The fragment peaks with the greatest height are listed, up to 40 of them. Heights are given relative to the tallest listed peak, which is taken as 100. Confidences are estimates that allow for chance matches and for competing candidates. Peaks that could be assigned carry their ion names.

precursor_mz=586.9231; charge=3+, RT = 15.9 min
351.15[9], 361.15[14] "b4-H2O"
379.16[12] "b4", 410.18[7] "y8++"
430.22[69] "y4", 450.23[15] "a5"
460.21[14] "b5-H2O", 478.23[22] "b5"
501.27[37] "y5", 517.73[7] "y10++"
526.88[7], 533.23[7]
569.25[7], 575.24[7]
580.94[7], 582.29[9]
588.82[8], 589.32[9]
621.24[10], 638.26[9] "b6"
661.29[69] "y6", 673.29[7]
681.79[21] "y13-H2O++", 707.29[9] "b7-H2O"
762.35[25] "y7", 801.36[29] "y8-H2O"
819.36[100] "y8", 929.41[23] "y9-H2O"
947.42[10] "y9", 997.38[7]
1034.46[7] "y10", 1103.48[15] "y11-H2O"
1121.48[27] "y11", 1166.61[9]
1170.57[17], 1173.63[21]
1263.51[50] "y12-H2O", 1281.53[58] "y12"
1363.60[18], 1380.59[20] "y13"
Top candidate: GSSFVC[Carbamidomethyl]SSQGTC[Carbamidomethyl]APEGK
P(correct): 0.99
Elemental formula: C70H111N21O28S2
Monoisotopic mass: 1757.7349 Da
Error: +7.1 ppm
Intensity explained: 81%
From protein: EGF-like domain-containing protein (P43SY_007673, A0AAD5M4S1)
Precursor neutral mass: 1757.747 Da

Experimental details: The sample material stems from Pythium sp. PV So7. Sample conditions: strain: Pi-S; material: cell-free culture filtrate; medium: Sabouraud dextrose broth; time: 7 days; treatment: 25 °C (ambient temperature). enzyme=trypsin. Tandem mass spectra were obtained on Bruker Daltonics micrOTOF series.